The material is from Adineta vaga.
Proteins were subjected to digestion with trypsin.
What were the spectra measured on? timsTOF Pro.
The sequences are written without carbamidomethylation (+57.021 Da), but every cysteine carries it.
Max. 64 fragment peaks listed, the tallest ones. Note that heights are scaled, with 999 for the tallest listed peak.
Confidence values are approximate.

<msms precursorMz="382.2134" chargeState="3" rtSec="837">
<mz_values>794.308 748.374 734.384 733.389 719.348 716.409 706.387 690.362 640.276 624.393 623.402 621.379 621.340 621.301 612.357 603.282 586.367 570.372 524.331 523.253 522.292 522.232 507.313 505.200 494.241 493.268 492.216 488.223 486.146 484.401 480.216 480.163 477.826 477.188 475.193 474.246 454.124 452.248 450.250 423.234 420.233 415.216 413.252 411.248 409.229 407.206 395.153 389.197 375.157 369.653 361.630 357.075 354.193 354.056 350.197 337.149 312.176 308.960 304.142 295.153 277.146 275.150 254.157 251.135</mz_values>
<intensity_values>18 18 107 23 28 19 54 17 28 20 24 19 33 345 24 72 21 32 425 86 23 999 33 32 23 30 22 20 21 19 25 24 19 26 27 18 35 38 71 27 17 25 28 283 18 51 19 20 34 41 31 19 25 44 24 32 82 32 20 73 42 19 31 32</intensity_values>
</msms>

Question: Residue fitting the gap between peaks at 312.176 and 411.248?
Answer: Subtraction gives 99.072, which matches the residue mass of valine (V) (99.068).

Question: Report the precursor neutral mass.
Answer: 1143.618 Da, which is the difference m/z − 1.00728 multiplied by 3.

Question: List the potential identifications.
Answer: RYSDVLVHR
Probability correct: 0.99
Also possible: none close

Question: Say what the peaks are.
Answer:
y4-NH3++	254.157
y2-NH3	295.153
y2	312.176
b3-H2O	389.197
b3	407.206
y3	411.248
b4	522.232
y4	524.331
b5	621.301
y5	623.402
a6	706.387
b6	734.384